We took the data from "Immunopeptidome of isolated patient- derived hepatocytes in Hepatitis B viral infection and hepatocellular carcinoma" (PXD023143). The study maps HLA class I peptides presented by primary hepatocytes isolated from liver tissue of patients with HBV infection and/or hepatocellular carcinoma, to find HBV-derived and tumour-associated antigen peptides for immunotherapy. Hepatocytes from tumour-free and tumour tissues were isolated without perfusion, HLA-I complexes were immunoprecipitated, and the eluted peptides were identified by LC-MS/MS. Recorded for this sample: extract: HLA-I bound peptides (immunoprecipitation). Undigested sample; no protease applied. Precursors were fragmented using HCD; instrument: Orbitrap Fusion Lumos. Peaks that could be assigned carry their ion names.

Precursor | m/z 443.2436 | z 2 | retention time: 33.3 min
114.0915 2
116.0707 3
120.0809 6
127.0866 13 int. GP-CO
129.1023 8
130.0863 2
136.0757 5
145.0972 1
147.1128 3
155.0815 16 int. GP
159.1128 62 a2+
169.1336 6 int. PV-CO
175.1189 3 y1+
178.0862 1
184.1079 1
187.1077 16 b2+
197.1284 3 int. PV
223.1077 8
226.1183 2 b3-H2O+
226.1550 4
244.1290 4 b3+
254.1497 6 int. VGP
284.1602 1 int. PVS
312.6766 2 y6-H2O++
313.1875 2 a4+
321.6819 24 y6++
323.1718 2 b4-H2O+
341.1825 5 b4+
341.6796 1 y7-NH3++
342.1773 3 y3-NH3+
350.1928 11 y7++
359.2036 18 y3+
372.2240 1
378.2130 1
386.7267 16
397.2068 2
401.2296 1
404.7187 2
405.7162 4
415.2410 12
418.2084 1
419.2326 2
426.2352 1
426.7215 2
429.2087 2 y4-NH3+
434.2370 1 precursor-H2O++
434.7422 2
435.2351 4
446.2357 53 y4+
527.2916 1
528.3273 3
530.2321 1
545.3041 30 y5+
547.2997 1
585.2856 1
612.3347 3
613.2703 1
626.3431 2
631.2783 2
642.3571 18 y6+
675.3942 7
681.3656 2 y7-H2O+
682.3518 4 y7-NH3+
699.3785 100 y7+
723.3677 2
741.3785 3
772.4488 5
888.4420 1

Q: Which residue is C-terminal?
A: It is arginine (R).

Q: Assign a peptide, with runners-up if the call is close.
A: SVGPVSPSR (confident)

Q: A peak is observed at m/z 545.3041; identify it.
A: At m/z 545.3041 the ion is y5+, which denotes the last 5 residues (VSPSR), charge 1+.

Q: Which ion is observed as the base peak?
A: The peak at m/z 699.3785 comes from y7+, that is, the last 7 residues (GPVSPSR), charge 1+.

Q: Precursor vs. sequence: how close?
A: Using the theoretical m/z of 443.2431, one obtains an error of +1.2 ppm.

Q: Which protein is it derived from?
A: Leukocyte immunoglobulin-like receptor subfamily A member 1 (LILRA1, O75019), residues 183 to 191; it is shared, with other genes numbering 3.